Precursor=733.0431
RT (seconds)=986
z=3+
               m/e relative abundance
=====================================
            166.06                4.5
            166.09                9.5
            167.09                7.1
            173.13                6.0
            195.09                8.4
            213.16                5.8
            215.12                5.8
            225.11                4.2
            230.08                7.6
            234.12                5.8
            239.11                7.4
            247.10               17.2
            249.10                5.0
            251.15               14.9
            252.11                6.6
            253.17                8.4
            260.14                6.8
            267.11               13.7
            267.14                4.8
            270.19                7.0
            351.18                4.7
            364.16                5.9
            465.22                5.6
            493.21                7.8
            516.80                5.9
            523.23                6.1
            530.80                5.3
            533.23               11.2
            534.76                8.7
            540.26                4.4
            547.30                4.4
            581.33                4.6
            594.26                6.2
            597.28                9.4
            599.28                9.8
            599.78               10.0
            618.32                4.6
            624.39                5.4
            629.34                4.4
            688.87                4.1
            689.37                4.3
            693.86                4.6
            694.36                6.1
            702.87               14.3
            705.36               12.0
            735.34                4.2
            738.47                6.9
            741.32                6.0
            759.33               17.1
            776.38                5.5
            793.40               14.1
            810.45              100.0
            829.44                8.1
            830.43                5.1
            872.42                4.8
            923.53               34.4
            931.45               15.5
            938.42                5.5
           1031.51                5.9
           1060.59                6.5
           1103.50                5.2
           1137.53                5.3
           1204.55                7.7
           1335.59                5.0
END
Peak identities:
- y2, 247.10
- y5, 540.26
- y6, 597.28
- y8, 793.40
- y11, 1137.53
- b2, 270.19
- b6, 624.39
- b8, 810.45
- b9, 923.53
- b10, 1060.59
- b10++, 530.80
- b11++, 581.33
- b13++, 702.87
- b16++, 829.44
- y2-NH3, 230.08
- y5-NH3, 523.23
- y8-NH3, 776.38
- b2-NH3, 253.17
- b12-H2O++, 629.34
- b13-H2O++, 693.86
- b13-NH3++, 694.36
- int(GH-CO), 167.09
- int(GH), 195.09
- int(HT), 239.11
- int(IH), 251.15
- int(GHG), 252.11
- int(VGHG), 351.18
- int(PVGHGV), 547.30
Potential peptides: {"IRSGPIADIHTNEPVGHGVNN": "99%"}
Mods: none
Intensity explained: 56%
From protein: Plastocyanin-like domain-containing protein (NITMOv2_3660, A0A0K2GHG0)
Protein positions: 982-1002
Organism: Nitrospira moscoviensis
Precursor neutral mass: 2196.107 Da
Order taken from the database: I1-R2, S3-I6, A7-D8, N12-E13, P14-V15, H17-V19

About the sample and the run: In terms of species, the sample is from Nitrospira moscoviensis. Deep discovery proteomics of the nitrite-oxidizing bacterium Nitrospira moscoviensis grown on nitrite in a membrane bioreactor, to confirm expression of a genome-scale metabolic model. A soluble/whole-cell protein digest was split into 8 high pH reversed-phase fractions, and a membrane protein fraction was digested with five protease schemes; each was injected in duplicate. Conditions of this sample: strain: M-1; genome: NZ_CP011801.1; material: cells; medium: NOB mineral salts medium with nitrite; setting: membrane bioreactor, steady state; extract: membrane protein fraction (DDM solubilised). Cleaved with chymotrypsin. MS used: Q Exactive.